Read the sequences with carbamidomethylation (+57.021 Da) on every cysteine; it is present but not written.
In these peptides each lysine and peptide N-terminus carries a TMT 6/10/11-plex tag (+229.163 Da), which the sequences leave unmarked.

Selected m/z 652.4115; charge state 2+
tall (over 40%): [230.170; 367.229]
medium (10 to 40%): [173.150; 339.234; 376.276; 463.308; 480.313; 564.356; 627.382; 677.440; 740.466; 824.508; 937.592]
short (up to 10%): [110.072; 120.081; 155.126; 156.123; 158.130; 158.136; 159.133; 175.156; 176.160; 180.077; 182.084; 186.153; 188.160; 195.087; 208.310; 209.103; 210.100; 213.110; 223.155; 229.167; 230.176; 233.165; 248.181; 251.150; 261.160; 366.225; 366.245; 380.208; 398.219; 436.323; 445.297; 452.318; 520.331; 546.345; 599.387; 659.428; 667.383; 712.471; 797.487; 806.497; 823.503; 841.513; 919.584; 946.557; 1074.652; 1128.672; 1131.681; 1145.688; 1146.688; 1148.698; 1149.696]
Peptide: HLFLTSK
Confidence: almost certain
Lower-ranked matches: none
Modified residues: only the fixed ones
Elemental formula: C56[13C]8H104N12[15N]2O14
Precursor mass error: +1.5 ppm
Explained intensity: 76%
Backbone bonds with an ion: 6 of 6
From protein: Obg-like ATPase 1 (OLA1, Q9NTK5)
Organism: Homo sapiens
Observed mass: 1302.808 Da
Order not shown by the fragments: none
Annotation: immonium H = 110.07; immonium F = 120.08; cleaved tag = 230.17; int. LF-CO = 233.17; int. LF = 261.16; a1+ = 339.23; b1+ = 367.23; y1+ = 376.28; y2-H2O+ = 445.30; a2+ = 452.32; y2+ = 463.31; b2+ = 480.31; y3-H2O+ = 546.35; y3+ = 564.36; a3+ = 599.39; b3+ = 627.38; y4-H2O+ = 659.43; y4+ = 677.44; a4+ = 712.47; b4+ = 740.47; y5-H2O+ = 806.50; b5-H2O+ = 823.50; y5+ = 824.51; b5+ = 841.51; y6-H2O+ = 919.58; y6+ = 937.59

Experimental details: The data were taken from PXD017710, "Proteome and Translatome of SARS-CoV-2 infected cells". Organism(s): Homo sapiens. Experimental condition: run type: fraction series; material: cells; fraction: 8. Peptides were produced with trypsin as the protease. The spectra come from Q Exactive HF, and fragmentation was by HCD.